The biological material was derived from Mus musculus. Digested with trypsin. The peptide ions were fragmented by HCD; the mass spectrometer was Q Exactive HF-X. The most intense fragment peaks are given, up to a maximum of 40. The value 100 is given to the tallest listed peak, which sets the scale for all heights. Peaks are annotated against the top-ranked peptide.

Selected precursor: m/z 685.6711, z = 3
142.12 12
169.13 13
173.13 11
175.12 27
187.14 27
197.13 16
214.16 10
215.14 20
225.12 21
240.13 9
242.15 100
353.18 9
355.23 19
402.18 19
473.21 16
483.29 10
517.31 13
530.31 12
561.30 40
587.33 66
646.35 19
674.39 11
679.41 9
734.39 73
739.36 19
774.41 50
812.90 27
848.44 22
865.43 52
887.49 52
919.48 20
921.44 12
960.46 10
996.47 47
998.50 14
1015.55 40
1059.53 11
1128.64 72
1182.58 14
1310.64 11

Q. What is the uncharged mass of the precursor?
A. The value is 2053.991 Da, the product of (m/z − 1.00728) and 3.

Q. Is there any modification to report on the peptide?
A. None to report.

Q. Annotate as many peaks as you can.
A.
- y6+, 734.39
- y5+, 587.33
- y7+, 865.43
- y8+, 996.47
- y1+, 175.12
- a2+, 187.14
- b2+, 215.14
- b2-H2O+, 197.13
- y10+, 1182.58
- y4+, 530.31
- y11+, 1310.64
- b10+, 1059.53
- b9+, 960.46

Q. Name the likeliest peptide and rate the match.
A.
  LTSDAEKQSVMMFGQNLR (very high, 99%)
Likely co-fragmented peptide: IQLQIQETLQR (2+, m/z 685.39): b2+ 242.15, b3+ 355.23, b4+ 483.29, y4+ 517.31, y5+ 646.35, y6+ 774.41, y7+ 887.49, y8+ 1015.55, y9+ 1128.64